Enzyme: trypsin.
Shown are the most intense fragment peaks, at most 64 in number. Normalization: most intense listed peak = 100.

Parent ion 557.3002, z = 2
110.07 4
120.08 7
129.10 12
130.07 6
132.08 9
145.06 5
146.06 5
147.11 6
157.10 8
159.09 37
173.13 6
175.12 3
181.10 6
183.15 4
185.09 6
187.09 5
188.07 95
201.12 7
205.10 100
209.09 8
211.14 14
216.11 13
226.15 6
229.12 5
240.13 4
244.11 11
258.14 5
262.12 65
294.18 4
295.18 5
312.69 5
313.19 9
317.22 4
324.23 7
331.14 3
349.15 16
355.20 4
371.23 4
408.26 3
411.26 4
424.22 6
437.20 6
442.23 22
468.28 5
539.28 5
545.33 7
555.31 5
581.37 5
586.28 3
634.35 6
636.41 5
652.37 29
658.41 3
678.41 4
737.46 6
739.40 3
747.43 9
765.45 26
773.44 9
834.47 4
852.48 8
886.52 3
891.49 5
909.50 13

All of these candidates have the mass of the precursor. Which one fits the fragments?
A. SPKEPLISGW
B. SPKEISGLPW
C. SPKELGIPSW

SPKEPLISGW (A). Compare the matched b and y ions: 11 for A, 6 for B and 6 for C.

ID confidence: 99%
Assigned peaks: {"145.06": "internal SG", "157.10": "a2", "159.09": "imm(W)", "173.13": "internal IS-CO", "183.15": "internal PL-CO", "185.09": "b2", "187.09": "y1-H2O", "201.12": "internal IS", "205.10": "y1", "211.14": "internal PL", "226.15": "internal PK", "240.13": "internal KE-H2O", "244.11": "y2-H2O", "258.14": "internal KE", "262.12": "y2", "295.18": "b3-H2O", "313.19": "b3", "324.23": "internal PLI", "331.14": "y3-H2O", "349.15": "y3", "355.20": "internal PKE", "371.23": "internal LISG", "411.26": "internal PLIS", "424.22": "b4-H2O", "442.23": "b4", "468.28": "internal KEPL", "539.28": "b5", "634.35": "b6-H2O", "652.37": "b6", "678.41": "internal PKEPLI", "737.46": "a7", "747.43": "b7-H2O", "765.45": "b7", "834.47": "b8-H2O", "852.48": "b8", "891.49": "b9-H2O", "909.50": "b9"}